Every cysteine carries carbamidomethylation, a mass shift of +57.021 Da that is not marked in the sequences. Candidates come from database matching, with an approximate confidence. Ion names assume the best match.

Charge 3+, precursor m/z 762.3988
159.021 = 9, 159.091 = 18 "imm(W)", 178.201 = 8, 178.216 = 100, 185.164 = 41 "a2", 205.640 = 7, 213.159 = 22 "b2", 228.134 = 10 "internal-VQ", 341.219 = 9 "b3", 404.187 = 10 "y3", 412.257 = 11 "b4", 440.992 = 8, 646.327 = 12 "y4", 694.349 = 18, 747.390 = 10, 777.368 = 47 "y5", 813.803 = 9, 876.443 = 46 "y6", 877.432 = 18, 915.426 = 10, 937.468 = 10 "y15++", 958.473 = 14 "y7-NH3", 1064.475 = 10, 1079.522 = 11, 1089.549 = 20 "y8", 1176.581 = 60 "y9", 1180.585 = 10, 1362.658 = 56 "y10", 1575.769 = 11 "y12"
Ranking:
1) IVQALNANVWSNVVMK(+114.04)NDR (0.99)
Modified residues: a diglycine remnant of ubiquitin on K16 | Elemental formula: C98H161N31O30S | Precursor error: -0.0 ppm | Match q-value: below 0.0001 | Protein: Alpha- and gamma-adaptin-binding protein p34 (AAGAB, Q6PD74) | Location: 162-180 | Neutral mass: 2284.175 Da

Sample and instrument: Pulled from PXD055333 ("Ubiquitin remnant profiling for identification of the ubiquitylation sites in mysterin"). The biological material was derived from Homo sapiens. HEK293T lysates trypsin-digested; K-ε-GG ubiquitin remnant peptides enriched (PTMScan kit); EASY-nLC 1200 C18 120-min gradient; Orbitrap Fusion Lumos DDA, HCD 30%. Sample conditions: strain: HEK293T; material: cells; genotype: mysterin RZ finger mutant (H4509A) overexpression; extract: K-ε-GG ubiquitin remnant peptide enrichment. Digest: trypsin. Setup: Orbitrap Fusion Lumos, HCD.